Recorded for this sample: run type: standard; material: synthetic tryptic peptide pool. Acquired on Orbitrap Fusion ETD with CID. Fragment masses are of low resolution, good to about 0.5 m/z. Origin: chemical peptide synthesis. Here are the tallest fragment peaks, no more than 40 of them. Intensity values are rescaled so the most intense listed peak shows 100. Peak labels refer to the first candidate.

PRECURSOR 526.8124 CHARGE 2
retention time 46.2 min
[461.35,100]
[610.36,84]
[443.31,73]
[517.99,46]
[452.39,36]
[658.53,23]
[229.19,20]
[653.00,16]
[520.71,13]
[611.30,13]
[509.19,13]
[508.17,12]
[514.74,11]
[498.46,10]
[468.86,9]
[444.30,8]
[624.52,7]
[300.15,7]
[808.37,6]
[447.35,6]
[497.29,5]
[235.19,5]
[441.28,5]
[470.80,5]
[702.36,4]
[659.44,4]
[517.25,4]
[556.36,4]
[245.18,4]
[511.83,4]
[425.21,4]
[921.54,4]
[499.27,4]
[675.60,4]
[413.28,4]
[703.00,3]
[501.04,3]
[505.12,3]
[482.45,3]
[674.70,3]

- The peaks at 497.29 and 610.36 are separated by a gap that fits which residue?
  The gap amounts to 113.07; the matching residue is leucine or isoleucine (L/I) at residue mass 113.08.

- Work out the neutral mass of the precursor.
  In daltons, 1051.610, from (m/z − 1.00728) × 2.

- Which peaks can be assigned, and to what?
  245.18 y2 +LL; 443.31 y4 +PT; 556.36 y5 +L; 498.46 y9²⁺; 497.29 b5; 610.36 b6 +L; 808.37 b8 +PT; 921.54 b9 +L; 461.35 b9²⁺; 425.21 y4-H2O; 517.99 parent-H2O²⁺; 444.30 y4 M+1; 611.30 b6 M+1

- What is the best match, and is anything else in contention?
  GRDPALPTLL
Estimated confidence: confident, 99%